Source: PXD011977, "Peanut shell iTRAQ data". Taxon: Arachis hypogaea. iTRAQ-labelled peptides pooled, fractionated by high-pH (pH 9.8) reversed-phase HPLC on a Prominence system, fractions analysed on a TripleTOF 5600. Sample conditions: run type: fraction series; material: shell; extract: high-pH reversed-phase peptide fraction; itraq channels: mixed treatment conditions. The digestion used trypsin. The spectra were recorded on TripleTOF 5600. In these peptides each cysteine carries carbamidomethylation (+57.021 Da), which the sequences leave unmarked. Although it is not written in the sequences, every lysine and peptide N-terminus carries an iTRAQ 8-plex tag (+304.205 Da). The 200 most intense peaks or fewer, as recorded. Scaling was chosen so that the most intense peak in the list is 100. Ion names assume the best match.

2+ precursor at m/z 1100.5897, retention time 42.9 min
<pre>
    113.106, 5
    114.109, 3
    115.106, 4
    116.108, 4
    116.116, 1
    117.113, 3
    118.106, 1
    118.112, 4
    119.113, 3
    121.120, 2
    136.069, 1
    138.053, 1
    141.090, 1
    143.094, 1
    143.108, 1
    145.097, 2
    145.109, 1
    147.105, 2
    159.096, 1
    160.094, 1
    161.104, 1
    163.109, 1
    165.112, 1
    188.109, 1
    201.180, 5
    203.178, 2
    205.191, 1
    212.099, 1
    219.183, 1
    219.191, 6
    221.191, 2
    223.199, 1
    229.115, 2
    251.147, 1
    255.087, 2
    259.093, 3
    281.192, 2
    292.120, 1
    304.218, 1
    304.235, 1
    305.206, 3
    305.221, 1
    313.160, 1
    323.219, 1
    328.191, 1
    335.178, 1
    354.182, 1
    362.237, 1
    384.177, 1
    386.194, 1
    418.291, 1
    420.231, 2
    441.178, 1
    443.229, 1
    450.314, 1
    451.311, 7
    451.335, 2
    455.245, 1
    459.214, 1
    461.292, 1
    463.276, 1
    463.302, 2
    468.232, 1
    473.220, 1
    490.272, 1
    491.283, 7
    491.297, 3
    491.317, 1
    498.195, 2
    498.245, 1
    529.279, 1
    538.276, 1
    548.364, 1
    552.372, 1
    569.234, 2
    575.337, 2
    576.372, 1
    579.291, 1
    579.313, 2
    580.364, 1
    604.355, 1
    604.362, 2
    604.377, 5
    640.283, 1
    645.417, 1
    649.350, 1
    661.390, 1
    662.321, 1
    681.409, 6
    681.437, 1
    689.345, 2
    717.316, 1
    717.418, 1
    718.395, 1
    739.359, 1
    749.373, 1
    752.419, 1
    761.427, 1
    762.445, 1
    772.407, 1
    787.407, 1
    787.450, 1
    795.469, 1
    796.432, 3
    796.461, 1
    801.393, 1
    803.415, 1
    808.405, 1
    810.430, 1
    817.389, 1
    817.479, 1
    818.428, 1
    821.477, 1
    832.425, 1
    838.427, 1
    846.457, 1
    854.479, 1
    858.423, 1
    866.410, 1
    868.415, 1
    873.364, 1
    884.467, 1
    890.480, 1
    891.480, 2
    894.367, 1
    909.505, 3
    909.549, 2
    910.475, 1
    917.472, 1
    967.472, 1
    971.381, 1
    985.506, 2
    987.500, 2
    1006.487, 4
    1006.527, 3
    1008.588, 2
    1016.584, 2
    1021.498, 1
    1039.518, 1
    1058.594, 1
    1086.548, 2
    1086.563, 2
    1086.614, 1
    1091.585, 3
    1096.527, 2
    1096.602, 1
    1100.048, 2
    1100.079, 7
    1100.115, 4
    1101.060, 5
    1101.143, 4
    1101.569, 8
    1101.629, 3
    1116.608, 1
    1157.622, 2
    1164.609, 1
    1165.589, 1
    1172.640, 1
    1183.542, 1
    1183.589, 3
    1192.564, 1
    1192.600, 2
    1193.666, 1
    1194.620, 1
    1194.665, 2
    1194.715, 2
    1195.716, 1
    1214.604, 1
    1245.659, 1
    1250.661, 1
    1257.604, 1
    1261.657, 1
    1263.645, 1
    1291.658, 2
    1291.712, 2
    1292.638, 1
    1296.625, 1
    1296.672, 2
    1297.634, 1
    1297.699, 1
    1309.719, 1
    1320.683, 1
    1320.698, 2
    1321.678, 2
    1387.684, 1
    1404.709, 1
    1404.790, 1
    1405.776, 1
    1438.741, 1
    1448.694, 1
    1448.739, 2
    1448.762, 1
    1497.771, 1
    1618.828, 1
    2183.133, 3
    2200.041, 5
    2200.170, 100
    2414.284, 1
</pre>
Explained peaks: 451.311 is y1, 580.364 is y2, 909.505 is y5, 1008.588 is y6, 1194.665 is y7, 1309.719 is y8, 1438.741 is y9, 491.297 is b1, 604.377 is b2, 661.390 is b3, 762.445 is b4, 891.480 is b5, 1006.527 is b6, 1192.600 is b7, 1291.658 is b8, 846.457 is y12-H2O++, 463.302 is a1, 576.372 is a2, 1091.585 is p-H2O++, 2200.170 is p, 113.106 is reporter ion, 114.109 is reporter ion, 115.106 is reporter ion, 116.108 is reporter ion, 116.116 is reporter ion, 117.113 is reporter ion, 118.106 is reporter ion, 118.112 is reporter ion, 119.113 is reporter ion, 121.120 is reporter ion
Top candidate: WIGTEDWVTDIEK (low); or WIGTEDWVTDLEK (low)
Leucine and isoleucine cannot be told apart here.